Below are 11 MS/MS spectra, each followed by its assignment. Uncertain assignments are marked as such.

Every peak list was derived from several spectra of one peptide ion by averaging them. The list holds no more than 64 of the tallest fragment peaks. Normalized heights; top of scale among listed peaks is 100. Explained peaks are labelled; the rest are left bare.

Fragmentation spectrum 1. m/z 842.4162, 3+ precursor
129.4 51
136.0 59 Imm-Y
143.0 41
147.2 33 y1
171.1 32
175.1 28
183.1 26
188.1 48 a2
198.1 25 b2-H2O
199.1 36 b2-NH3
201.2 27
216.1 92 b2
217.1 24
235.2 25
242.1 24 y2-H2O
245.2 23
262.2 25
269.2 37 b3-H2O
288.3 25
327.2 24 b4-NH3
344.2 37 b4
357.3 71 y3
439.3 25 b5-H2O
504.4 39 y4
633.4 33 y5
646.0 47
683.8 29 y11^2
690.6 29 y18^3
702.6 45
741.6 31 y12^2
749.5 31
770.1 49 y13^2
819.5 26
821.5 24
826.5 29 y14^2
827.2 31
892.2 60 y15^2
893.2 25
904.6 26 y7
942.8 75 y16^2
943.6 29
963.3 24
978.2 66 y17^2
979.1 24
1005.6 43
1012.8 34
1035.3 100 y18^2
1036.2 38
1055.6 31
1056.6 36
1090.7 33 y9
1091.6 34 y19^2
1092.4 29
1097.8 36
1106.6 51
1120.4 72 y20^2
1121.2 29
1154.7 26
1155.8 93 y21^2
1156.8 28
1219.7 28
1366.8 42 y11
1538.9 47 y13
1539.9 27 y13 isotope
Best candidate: NTAGLNATMIGDYLGERDEFPIK
Probability: 0.99

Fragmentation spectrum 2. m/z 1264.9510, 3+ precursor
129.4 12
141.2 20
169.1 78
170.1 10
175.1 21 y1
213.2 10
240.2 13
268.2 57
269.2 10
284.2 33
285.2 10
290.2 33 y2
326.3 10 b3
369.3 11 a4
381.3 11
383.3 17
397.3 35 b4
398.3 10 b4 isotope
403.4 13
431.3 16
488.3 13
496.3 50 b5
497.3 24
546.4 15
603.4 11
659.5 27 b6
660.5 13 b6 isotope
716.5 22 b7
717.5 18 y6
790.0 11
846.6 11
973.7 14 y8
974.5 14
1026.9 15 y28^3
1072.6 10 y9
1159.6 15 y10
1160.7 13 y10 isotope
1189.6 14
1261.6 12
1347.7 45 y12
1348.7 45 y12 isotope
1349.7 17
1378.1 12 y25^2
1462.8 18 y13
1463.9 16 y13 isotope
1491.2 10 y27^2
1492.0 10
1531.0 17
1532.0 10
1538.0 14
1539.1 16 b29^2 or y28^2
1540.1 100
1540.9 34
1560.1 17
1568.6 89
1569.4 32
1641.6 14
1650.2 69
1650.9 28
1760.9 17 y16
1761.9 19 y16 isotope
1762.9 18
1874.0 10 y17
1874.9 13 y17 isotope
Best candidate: LDPAVYGPPESAITEEHIIGQLDGMSVQQALQDDR
Probability: 0.99

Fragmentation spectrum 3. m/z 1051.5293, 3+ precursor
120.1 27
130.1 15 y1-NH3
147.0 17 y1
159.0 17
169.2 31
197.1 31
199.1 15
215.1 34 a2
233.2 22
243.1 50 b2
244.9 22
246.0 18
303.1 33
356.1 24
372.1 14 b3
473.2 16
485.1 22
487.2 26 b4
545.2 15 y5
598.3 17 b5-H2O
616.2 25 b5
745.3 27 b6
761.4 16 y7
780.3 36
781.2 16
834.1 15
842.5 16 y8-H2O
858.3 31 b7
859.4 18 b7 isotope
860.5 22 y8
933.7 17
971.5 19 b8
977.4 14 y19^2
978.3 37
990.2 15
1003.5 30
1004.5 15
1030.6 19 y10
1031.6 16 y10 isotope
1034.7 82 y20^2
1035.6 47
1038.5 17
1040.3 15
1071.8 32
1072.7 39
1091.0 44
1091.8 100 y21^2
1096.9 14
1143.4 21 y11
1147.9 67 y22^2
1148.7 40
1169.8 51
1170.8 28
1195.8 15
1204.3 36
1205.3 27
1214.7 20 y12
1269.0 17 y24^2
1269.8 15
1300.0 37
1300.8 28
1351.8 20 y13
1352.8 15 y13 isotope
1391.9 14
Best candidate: LEEDEELLIN(+0.98)GEDSTLHALAVVTDAEVVK
Probability: 0.99

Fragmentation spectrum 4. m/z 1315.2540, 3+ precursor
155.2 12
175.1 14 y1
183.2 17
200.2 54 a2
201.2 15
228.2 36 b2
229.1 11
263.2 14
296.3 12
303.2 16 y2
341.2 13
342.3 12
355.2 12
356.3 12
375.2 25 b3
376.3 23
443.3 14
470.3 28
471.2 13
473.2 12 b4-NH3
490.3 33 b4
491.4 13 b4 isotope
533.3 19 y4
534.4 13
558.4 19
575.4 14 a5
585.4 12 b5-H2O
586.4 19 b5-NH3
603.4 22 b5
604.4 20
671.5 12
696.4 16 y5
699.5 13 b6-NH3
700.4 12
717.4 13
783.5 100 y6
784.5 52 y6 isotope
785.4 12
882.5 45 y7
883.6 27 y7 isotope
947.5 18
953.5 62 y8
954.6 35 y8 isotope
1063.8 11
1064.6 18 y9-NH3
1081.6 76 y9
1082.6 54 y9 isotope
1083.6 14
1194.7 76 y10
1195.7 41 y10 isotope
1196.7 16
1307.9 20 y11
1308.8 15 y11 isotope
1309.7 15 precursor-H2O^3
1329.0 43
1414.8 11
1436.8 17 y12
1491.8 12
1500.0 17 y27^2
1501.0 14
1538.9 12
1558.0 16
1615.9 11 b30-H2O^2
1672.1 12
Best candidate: NLFDLLDDGNGDGGEEDEKEDETEIIQAVSYTEQR
Probability: 0.90

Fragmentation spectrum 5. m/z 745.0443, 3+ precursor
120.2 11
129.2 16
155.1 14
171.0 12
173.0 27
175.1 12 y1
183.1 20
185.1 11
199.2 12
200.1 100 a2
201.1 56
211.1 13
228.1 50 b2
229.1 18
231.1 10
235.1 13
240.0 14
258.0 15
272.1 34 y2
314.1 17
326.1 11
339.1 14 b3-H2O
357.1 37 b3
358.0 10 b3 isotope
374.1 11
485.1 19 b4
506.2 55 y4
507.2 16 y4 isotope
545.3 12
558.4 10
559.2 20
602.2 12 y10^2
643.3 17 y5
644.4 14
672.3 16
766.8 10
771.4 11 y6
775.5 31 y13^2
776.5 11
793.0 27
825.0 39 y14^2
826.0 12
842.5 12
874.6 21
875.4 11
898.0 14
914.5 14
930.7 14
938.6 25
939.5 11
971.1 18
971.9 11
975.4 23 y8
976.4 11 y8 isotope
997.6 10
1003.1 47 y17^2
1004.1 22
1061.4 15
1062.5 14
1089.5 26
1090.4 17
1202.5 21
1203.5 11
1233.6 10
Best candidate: NLEQVVSM(+15.99)ILN(+0.98)GFQHPHPR
Probability: 0.55
Could also be: NLEQ(+0.98)VVSM(+15.99)ILNGFQHPHPR (0.35)
The site of the modification is ambiguous.

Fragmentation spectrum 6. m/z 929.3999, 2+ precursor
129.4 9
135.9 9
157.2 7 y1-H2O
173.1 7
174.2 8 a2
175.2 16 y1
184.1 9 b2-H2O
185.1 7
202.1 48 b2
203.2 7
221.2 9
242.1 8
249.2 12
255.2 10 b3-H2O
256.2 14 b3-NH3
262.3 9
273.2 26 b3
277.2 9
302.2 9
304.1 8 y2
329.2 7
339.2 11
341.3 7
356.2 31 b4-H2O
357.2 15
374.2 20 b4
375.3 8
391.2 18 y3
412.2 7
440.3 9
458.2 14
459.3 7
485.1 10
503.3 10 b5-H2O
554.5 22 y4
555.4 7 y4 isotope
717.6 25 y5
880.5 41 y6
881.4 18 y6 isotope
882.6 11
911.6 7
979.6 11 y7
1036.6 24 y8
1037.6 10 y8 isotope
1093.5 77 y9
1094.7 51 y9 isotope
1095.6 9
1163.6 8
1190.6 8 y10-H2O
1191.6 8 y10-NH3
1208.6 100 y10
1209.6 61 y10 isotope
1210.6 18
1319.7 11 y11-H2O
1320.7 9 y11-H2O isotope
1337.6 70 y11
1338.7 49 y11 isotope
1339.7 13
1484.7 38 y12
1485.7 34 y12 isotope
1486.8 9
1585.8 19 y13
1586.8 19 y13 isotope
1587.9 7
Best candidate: NSATFEN(+0.98)GGVYYYSER
Probability: 0.99

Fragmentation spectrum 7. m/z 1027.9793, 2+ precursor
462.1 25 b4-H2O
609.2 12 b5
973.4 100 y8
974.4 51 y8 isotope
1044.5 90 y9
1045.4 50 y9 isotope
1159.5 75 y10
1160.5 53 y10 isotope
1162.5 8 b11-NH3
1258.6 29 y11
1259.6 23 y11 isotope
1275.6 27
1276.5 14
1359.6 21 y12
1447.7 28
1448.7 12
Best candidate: NTTYESTVDAPSIDEEKR
Probability: 0.90

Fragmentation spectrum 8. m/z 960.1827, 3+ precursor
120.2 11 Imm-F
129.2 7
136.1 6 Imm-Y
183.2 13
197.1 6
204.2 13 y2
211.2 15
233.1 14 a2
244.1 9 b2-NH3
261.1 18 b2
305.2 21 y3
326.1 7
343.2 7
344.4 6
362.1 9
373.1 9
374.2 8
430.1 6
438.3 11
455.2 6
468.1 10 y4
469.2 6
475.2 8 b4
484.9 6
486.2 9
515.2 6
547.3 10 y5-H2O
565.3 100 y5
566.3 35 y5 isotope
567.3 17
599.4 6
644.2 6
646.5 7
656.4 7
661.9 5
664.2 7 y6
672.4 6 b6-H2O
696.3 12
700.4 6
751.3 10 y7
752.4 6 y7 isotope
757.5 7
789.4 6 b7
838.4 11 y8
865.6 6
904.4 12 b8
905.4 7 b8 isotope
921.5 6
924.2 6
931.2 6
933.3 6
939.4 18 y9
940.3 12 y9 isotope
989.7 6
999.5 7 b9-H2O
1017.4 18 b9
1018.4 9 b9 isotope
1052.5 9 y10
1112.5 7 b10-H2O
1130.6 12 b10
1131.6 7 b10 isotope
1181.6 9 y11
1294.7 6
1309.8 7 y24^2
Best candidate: LFITSQVDILPILN(+0.98)EEITSSVPYTGK
Probability: 0.99

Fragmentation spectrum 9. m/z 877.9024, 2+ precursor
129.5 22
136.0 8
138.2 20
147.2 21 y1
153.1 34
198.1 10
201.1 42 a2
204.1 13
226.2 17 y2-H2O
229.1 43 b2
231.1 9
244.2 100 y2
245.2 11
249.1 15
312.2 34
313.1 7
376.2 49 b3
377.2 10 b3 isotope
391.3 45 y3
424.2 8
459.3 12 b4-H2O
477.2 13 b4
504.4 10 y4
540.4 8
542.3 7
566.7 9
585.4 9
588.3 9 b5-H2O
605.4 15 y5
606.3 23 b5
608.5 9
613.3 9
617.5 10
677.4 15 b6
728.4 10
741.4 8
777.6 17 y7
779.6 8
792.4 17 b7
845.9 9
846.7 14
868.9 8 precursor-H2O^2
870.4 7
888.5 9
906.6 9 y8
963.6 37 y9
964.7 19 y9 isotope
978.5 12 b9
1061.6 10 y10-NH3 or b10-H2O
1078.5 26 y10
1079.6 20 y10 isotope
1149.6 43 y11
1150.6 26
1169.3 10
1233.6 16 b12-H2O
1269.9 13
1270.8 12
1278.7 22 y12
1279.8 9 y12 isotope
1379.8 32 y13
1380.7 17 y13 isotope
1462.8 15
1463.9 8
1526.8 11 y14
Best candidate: PMM(+15.99)TEADGETATLFPK
Probability: 0.90
Could also be: PM(+15.99)MTEADGETATLFPK (0.05)
The site of the modification is ambiguous.

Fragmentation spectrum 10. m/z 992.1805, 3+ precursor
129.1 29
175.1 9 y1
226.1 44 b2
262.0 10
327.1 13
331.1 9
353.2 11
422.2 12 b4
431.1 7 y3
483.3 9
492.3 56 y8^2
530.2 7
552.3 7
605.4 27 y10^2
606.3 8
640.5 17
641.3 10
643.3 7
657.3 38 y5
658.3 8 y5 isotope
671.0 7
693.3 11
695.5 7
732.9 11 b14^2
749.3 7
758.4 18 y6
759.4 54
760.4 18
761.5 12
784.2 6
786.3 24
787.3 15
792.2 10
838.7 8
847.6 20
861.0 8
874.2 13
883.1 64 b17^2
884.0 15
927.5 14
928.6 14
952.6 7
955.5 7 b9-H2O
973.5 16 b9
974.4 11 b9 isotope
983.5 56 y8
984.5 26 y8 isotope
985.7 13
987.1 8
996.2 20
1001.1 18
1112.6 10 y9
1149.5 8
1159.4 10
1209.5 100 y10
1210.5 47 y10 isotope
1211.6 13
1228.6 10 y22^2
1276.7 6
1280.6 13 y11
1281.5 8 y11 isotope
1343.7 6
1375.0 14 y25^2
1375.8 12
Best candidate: PKPVPKPQTPPPAETQ(+0.98)APEPQTPEQQR
Probability: 0.70
Could also be: PKPVPKPQ(+0.98)TPPPAETQAPEPQTPEQQR (0.20); PKPVPKPQTPPPAETQAPEPQ(+0.98)TPEQQR (0.05)
The site of the modification is ambiguous.

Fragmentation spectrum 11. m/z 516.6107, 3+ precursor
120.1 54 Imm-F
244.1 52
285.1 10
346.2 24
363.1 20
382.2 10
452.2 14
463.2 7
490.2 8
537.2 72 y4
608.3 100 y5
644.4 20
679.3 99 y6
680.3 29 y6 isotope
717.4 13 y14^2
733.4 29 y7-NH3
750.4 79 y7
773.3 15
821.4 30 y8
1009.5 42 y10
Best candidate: NTIPLSTAAAANFTR
Probability: 0.99

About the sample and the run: Taxon: Zea mays. Precursors were fragmented using HCD. Expect fragment mass errors of up to 0.5 m/z.